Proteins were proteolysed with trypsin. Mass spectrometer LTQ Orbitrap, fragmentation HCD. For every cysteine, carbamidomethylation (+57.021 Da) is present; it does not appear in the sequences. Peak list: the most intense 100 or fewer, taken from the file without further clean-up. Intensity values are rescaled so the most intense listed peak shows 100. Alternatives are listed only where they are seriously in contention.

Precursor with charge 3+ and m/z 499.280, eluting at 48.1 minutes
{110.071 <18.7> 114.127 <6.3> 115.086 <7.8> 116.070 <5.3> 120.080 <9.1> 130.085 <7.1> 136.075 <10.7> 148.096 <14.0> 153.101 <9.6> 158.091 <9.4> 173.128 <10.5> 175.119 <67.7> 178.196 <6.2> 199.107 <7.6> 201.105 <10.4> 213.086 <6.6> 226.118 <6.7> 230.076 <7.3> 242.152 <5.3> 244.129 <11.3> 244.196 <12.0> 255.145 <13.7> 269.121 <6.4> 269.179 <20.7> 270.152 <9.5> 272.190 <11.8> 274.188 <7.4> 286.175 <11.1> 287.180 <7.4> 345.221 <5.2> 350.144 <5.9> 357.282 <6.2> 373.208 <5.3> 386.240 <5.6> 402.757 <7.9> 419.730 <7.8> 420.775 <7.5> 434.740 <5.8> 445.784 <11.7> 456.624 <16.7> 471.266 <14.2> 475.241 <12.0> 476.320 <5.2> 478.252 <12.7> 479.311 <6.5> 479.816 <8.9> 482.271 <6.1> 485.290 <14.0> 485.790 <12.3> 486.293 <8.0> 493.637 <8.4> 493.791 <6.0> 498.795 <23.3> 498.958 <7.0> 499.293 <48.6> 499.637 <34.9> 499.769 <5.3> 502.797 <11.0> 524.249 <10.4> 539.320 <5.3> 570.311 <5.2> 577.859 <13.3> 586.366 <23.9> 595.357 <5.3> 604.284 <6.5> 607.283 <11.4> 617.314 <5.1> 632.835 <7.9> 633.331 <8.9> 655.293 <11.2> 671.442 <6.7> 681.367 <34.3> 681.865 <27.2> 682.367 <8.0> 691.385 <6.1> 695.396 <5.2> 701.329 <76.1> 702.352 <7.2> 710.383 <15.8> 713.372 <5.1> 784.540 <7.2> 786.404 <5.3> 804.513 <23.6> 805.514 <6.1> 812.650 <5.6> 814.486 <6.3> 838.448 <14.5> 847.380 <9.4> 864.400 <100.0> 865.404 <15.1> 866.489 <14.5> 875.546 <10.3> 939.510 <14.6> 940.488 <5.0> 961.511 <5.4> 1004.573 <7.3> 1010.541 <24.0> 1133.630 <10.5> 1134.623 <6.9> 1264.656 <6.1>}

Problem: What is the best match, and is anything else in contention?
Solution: (+28.03)-TAATIATHDLQAVR, strong

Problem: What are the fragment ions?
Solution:
| m/z | ion |
|---|---|
| 175.119 | y1 |
| 274.188 | y2 |
| 345.221 | y3 |
| 586.366 | y5 |
| 838.448 | y7 |
| 419.730 | y7^2 |
| 939.510 | y8 |
| 1010.541 | y9 |
| 130.085 | b1 |
| 373.208 | b4 |
| 158.091 | y1-NH3 |
| 539.320 | b6-H2O |
| 173.128 | a2 |
| 226.118 | internal-AAT-H2O |
| 244.129 | internal-AAT |
| 286.175 | internal-ATI |
| 110.071 | Imm-H |